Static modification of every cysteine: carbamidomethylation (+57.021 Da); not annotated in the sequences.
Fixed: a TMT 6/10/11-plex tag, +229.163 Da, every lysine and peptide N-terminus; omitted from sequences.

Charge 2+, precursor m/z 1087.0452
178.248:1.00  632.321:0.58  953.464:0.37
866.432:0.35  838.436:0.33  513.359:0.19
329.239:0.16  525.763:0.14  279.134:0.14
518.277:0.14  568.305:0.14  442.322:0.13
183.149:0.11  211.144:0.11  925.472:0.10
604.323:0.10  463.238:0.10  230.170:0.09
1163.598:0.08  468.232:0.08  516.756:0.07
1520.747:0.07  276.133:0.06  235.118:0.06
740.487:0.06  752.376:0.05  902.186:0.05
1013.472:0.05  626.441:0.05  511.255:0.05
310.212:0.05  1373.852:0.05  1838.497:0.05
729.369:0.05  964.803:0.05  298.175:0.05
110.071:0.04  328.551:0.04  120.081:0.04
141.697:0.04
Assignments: b4 = 632.321, b7 = 953.464, b6 = 866.432, a6 = 838.436, b8++ = 525.763, y2 = 279.134, b3 = 518.277, a7 = 925.472, a4 = 604.323, whole tag = 230.170, b9 = 1163.598, b8-H2O++ = 516.756, b12 = 1520.747, internal-PIV = 310.212, b5 = 729.369, internal-SPI = 298.175, imm(H) = 110.071, imm(F) = 120.081
Candidate: SSNNPHSPIVEEFQVPY
Chance of being right: 99%
Mods: only the fixed ones
Mass error: +3.1 ppm
Intensity explained: 51%
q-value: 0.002
Organism: Homo sapiens
Specificity: one end was not made by the enzyme
Order not shown by the fragments: S1-N3, V10-E12, F13-V15, P16-Y17

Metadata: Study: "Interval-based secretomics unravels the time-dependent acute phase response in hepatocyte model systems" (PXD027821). The biological source of the sample is Homo sapiens. Enzyme used for proteolysis: trypsin. Data acquired on Q Exactive.